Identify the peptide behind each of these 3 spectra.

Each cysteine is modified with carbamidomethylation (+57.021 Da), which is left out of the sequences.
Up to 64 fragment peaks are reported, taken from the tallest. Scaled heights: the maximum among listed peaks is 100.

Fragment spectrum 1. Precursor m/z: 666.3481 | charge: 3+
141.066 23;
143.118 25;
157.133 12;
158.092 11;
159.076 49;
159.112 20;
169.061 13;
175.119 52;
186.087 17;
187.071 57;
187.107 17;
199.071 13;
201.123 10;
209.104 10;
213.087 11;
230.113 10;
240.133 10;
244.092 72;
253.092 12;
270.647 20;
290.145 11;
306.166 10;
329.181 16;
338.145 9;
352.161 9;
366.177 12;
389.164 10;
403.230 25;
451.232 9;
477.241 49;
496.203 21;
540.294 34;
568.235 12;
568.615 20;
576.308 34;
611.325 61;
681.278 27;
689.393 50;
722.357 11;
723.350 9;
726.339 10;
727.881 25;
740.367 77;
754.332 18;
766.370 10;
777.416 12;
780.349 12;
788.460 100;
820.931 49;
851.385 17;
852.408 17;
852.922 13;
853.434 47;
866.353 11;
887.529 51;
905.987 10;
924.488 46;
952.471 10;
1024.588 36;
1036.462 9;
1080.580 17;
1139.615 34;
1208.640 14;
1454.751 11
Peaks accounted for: y1 +R 175.119, y5 477.241, y6 +V 576.308, y7 +L 689.393, y8 +V 788.460, y9 +V 887.529, y10 +H 1024.588, y11 +D 1139.615, y14 +SDI 1454.751, y14++ 727.881, y15++ +V 777.416, y16++ +S 820.931, y18++ +GI 905.987, b2 +DA 187.071, b3 +G 244.092, y1-NH3 158.092, b2-H2O 169.061, a2 159.076, int(SV-CO) 159.112, int(SV) 187.107, int(IS) 201.123, int(DH) 253.092, int(AGIS) 329.181, int(DHV) 352.161, int(IDH) 366.177, int(SVSD) 389.164, int(DHVV) 451.232
Match: DAGISVSDIDHVVLVGGSTR
Probability correct: 99%
Competing matches: -

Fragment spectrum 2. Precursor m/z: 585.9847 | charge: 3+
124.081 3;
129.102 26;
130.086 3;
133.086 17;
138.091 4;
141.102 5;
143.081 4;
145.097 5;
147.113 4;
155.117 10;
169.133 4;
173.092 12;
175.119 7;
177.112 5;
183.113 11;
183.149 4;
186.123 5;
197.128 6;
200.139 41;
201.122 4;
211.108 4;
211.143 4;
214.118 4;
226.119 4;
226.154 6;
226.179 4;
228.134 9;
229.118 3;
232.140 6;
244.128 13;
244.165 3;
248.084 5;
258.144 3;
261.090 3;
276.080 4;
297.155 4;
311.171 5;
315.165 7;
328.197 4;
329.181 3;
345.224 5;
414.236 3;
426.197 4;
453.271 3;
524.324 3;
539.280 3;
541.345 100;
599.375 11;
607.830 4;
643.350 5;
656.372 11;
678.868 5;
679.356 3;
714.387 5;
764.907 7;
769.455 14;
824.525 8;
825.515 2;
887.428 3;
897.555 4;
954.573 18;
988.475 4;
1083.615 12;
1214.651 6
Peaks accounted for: y1 +R 175.119, y2 +G 232.140, y3 +I 345.224, y5 +PV 541.345, y6 +D 656.372, y7 +L 769.455, y8 +K 897.555, y9 +G 954.573, y10 +E 1083.615, y11 +M 1214.651, y11++ 607.830, y12++ +A 643.350, y13++ +A 678.868, y14++ +A 714.387, y15++ +T 764.907, b2 +NL 228.134, b3 +T 329.181, y3-NH3 328.197, y5-NH3 524.324, b2-NH3 211.108, b3-H2O 311.171, a2 200.139, int(AA) 143.081, int(TA-CO) 145.097, int(PV-CO) 169.133, int(TA) 173.092, int(GK) 186.123, int(PV) 197.128, int(LD-CO) 201.122, int(AAA) 214.118, int(TAA-H2O) 226.119, int(LD) 229.118, int(TAA) 244.128, int(ME) 261.090, int(EGK-H2O) 297.155, int(EGK) 315.165, int(GKLD) 414.236
Match: NLTAAAMEGKLDPVIGR
Probability correct: 99%
Competing matches: -

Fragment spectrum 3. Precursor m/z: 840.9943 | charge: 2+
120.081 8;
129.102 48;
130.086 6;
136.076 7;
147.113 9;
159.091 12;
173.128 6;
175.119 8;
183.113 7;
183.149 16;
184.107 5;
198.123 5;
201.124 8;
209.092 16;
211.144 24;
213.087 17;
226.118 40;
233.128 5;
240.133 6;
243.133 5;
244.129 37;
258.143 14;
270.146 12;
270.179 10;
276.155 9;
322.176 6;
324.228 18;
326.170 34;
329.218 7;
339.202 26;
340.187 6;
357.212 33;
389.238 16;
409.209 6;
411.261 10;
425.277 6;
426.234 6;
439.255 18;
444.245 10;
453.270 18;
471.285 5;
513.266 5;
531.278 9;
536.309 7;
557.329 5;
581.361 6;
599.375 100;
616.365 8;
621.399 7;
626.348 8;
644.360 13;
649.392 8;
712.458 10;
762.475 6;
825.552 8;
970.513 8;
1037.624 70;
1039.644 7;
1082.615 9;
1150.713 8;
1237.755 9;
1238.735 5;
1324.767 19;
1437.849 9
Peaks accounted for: y1 +K 147.113, y2 +E 276.155, y3 +L 389.238, y5 +PL 599.375, y6 +L 712.458, y7 +L 825.552, y9 +PD 1037.624, y10 +L 1150.713, y12 +SS 1324.767, y13 +I 1437.849, b2 +DK 244.129, b3 +I 357.212, b4 +S 444.245, b5 +S 531.278, b6 +L 644.360, b10 1082.615, y1-H2O 129.102, y1-NH3 130.086, y2-H2O 258.143, y5-H2O 581.361, b2-H2O 226.118, b3-H2O 339.202, b3-NH3 340.187, b4-H2O 426.234, b5-H2O 513.266, b6-H2O 626.348, a3 329.218, a6 616.365, int(IS-CO) 173.128, int(IS-H2O) 183.113, int(LP-CO) 183.149, int(IS) 201.124, int(LP) 211.144, int(PD) 213.087, int(LE) 243.133, int(LLP) 324.228, int(LPD) 326.170, int(LPDL) 439.255, int(PLLE) 453.270, int(PDLLP) 536.309, int(PDLLPL) 649.392
Match: DKISSLPDLLPLLEK
Probability correct: 99%
Competing matches: -

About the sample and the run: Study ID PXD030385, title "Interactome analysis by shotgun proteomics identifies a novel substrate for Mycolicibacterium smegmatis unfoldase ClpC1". In terms of species, the sample is from Mycolicibacterium smegmatis MC2 155. Enzyme used for proteolysis: trypsin. Acquisition was done on Q Exactive.